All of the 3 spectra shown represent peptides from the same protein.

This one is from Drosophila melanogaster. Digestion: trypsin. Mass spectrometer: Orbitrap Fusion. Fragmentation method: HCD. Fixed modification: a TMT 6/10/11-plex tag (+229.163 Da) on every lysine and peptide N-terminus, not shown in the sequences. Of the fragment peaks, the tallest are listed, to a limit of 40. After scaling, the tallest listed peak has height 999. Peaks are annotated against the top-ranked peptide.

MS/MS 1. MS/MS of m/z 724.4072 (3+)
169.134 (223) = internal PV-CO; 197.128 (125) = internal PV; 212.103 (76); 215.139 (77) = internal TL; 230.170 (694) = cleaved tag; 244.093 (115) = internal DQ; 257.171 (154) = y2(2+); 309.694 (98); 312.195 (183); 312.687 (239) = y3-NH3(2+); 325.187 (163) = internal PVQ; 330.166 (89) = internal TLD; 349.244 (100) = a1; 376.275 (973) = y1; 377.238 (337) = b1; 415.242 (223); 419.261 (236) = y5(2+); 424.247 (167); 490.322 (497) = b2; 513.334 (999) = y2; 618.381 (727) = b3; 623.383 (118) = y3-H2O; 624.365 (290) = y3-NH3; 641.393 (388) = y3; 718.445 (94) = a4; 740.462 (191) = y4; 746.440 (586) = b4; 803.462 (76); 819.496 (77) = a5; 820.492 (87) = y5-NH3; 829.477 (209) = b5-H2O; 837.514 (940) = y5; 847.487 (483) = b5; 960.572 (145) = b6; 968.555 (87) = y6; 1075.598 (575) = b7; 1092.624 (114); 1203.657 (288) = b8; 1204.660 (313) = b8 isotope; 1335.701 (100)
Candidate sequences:
  FLQQTLDQMPVQHK - almost certain, 99%

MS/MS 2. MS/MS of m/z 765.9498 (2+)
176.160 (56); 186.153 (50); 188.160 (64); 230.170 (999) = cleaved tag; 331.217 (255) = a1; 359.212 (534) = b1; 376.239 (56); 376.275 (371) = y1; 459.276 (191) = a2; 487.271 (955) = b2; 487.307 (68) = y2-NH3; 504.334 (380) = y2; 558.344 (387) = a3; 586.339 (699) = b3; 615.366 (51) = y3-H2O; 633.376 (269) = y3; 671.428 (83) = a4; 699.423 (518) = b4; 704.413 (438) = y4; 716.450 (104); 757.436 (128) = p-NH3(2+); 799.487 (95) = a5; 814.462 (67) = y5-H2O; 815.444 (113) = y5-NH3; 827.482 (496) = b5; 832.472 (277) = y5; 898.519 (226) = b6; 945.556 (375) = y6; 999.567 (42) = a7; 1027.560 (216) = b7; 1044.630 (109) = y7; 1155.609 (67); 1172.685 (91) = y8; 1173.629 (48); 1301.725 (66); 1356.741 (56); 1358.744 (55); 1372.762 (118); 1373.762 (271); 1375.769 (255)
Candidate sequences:
  EQVLQAEQK - almost certain, 99%

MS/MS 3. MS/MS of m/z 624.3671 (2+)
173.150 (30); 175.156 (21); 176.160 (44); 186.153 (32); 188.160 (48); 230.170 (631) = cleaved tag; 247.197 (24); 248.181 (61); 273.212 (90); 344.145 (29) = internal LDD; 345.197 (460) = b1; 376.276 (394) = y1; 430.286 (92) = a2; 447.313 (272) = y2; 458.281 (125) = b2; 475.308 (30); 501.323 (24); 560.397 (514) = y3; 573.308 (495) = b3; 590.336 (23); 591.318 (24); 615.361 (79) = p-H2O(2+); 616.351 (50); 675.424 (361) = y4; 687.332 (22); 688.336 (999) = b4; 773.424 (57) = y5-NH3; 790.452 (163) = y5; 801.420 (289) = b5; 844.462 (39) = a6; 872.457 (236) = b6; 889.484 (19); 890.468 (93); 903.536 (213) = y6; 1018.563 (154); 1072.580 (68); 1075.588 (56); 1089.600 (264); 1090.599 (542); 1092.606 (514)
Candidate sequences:
  DLDDLAK - almost certain, 99%

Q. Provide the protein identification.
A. Mitochondrial proton/calcium exchanger protein (Letm1, P91927).

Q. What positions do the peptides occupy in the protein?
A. FLQQTLDQMPVQHK (291-304), EQVLQAEQK (824-832), DLDDLAK (912-918).

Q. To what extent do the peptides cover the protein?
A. 3% (30 of 1013 residues).